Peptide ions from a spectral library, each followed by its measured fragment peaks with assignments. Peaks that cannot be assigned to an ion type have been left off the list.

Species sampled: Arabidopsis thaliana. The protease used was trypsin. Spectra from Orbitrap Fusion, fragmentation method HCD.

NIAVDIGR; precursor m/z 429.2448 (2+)
86.096 (int. 38) (imm. L/I)
87.055 (int. 3) (a1)
88.039 (int. 8) (imm. D)
112.086 (int. 1) (imm. R-NH3)
143.118 (int. 2) (int AV-CO)
158.092 (int. 4) (y1-NH3)
171.113 (int. 3) (int AV)
175.119 (int. 12) (y1)
200.139 (int. 100) (a2)
211.108 (int. 2) (b2-NH3)
215.114 (int. 6) (y2-NH3)
228.134 (int. 18) (b2)
232.140 (int. 4) (y2)
282.145 (int. 2) (b3-NH3)
286.140 (int. 11) (int AVD)
299.172 (int. 6) (b3)
328.198 (int. 4) (y3-NH3)
345.224 (int. 52) (y3)
399.226 (int. 1) (int IAVD)
443.226 (int. 2) (y4-NH3)
460.251 (int. 18) (y4)
559.319 (int. 24) (y5)
630.356 (int. 96) (y6)
743.436 (int. 2) (y7)
Conf.: near certain, 99%

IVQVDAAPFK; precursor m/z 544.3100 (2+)
84.045 (int. 38) (imm. Q-NH3)
86.097 (int. 94) (imm. L/I)
185.167 (int. 96) (a2)
213.162 (int. 43) (b2)
391.240 (int. 100) (y3)
429.237 (int. 41) (y8-H2O++)
462.277 (int. 43) (y4)
648.339 (int. 35) (y6)
747.411 (int. 78) (y7)
875.474 (int. 55) (y8)
Conf.: near certain, 99%